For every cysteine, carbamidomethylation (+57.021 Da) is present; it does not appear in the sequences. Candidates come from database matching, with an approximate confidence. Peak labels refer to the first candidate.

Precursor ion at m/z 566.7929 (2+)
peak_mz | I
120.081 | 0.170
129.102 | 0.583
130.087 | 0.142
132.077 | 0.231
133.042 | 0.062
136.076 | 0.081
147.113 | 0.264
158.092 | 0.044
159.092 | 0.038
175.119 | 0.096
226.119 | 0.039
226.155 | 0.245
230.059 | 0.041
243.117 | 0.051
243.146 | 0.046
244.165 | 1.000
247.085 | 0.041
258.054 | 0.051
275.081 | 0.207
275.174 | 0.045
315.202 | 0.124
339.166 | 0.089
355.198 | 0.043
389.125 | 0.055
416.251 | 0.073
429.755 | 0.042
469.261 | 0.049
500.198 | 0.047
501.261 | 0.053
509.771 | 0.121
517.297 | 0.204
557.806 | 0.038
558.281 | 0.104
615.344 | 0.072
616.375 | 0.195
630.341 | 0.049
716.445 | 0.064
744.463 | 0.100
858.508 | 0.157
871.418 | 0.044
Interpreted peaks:
147.113 y1
244.165 y2
315.202 y3
416.251 y4
517.297 y5
616.375 y6
744.463 y7
858.508 y8
429.755 y8²⁺
509.771 y9²⁺
275.081 b2
389.125 b3
129.102 y1-H2O
130.087 y1-NH3
226.155 y2-H2O
501.261 y9-NH3²⁺
258.054 b2-NH3
500.198 b4-NH3
871.418 b8-H2O
247.085 a2
558.281 precursor-NH3²⁺
243.146 internal-NK
133.042 imm(C(cam))
Top hit: NCNKVTTAPK, probability 99%
Formula: C46H81N15O16S
Mass error: +0.5 ppm
Explained intensity: 76%
Measured neutral mass: 1131.571 Da

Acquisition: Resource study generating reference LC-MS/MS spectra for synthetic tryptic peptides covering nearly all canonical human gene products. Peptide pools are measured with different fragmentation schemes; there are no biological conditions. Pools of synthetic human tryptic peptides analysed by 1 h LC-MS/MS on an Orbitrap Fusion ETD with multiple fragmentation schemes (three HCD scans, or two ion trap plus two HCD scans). Sample conditions: run type: standard. For these spectra the fragmentation method was HCD. The sample consists of synthetic peptides.